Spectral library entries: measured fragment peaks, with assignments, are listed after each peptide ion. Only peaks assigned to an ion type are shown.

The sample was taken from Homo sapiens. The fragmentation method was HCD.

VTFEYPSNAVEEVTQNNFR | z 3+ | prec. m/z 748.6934
(779.379,100.00) <y6>
(1136.532,55.42) <y9>
(201.123,38.01) <b2>
(878.447,37.06) <y7>
(550.272,36.57) <y4>
(678.332,35.52) <y5>
(370.172,34.84) <internal-PSNA>
(120.081,34.38) <imm F>
(173.128,33.06) <a2>
(1007.489,24.30) <y8>
(277.118,19.81) <internal-FE>
(299.135,19.71) <internal-PSN>
(330.181,19.26) <b3-H2O>
(477.234,18.70) <b4>
(175.119,18.25) <y1>
(469.240,17.25) <internal-PSNAV>
(1009.462,16.71) <b9>
(249.123,16.11) <internal-TF>
(378.166,16.04) <internal-TFE>
(640.297,15.59) <b5>
(136.076,14.11) <imm Y>
(183.113,13.98) <b2-H2O>
(1119.511,13.50) <y9-NH3>
(259.092,13.15) <internal-EE>
(1235.601,12.93) <y10>
(436.230,12.08) <y3>
(348.188,11.85) <b3>
(598.283,11.76) <internal-PSNAVE>
(1118.523,10.96) <y9-H2O>
(322.187,10.59) <y2>
(229.118,10.18) <internal-VE>
(281.124,9.88) <internal-PSN-H2O>
(541.229,9.69) <internal-TFEY>
Probability correct: 99%

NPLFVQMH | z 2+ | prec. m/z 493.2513
(661.312,100.00) <y5>
(156.077,66.55) <y1>
(514.245,51.81) <y4>
(287.118,40.41) <y2>
(308.160,36.67) <b3-NH3>
(325.187,26.98) <b3>
(375.203,26.42) <internal-FVQ>
(415.178,25.07) <y3>
(774.396,24.74) <y6>
(436.228,22.90) <y7^2>
(183.149,20.42) <internal-PL-CO>
(110.072,19.37) <imm H>
(398.149,19.04) <y3-NH3>
(397.165,17.38) <y3-H2O>
(212.103,16.70) <b2>
(211.145,16.28) <internal-PL>
(195.077,13.37) <b2-NH3>
(307.176,11.63) <b3-H2O>
(120.081,11.04) <imm F>
(184.108,10.89) <a2>
(269.107,8.17) <y2-H2O>
(506.243,5.94) <internal-FVQM>
Probability correct: 99%

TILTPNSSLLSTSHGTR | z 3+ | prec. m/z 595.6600
(187.145,100.00) <a2>
(678.850,75.49) <y13^2>
(215.140,44.36) <b2>
(745.363,30.69) <y7>
(858.443,26.98) <y8>
(729.372,24.40) <y14^2>
(173.129,15.32) <internal-SL-CO>
(1145.593,13.24) <y11>
(785.918,13.07) <y15^2>
(658.328,11.38) <y6>
(212.104,8.94) <internal-PN>
(670.340,7.96) <y13-NH3^2>
(299.136,7.80) <internal-PNS>
(630.326,7.73) <y12^2>
(1259.630,6.39) <y12>
(328.223,6.18) <b3>
(669.844,4.59) <y13-H2O^2>
(971.527,4.57) <y9>
(1058.566,4.54) <y10>
(557.284,4.29) <y5>
(201.125,4.23) <internal-SL>
(776.917,3.85) <y15-H2O^2>
(1356.678,3.71) <y13>
(175.120,2.75) <y1>
(720.856,2.74) <y14-NH3^2>
(470.249,2.72) <y4>
(333.190,2.60) <y3>
(612.334,2.54) <internal-PNSSLL>
Probability correct: 99%

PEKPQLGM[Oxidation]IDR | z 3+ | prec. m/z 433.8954
(412.561,100.00) <p-CH4SO^3>
(543.288,95.70) <y5-CH4SO>
(175.119,79.39) <y1>
(473.243,42.48) <y8^2>
(607.285,40.82) <y5>
(656.371,36.84) <y6-CH4SO>
(403.230,35.64) <y3>
(199.107,34.96) <a2>
(227.102,34.40) <b2>
(945.475,27.47) <y8>
(881.483,27.12) <y8-CH4SO>
(486.268,23.75) <y4-CH4SO>
(720.371,23.01) <y6>
(505.294,20.91) <y9-CH4SO^2>
(537.290,19.35) <y9^2>
(441.245,18.23) <y8-CH4SO^2>
(290.146,17.46) <y2>
(550.263,14.33) <y4>
(355.196,13.49) <b3>
(580.303,12.14) <b5>
(104.053,11.88) <imm M>
(102.055,6.67) <imm E>
Probability correct: 99%

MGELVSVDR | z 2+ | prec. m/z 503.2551
(476.246,100.00) <y4>
(575.314,89.84) <y5>
(874.461,82.81) <y8>
(318.111,58.98) <b3>
(688.398,49.73) <y6>
(189.069,37.92) <b2>
(175.119,33.62) <y1>
(817.445,21.72) <y7>
(300.156,16.98) <internal-GEL>
(431.196,13.43) <b4>
(243.133,10.07) <internal-EL>
(161.074,9.92) <a2>
(187.071,7.88) <internal-GE>
(856.444,7.15) <y8-H2O>
(273.119,7.11) <y2-NH3>
(389.215,6.81) <y3>
(290.146,4.61) <y2>
Probability correct: 99%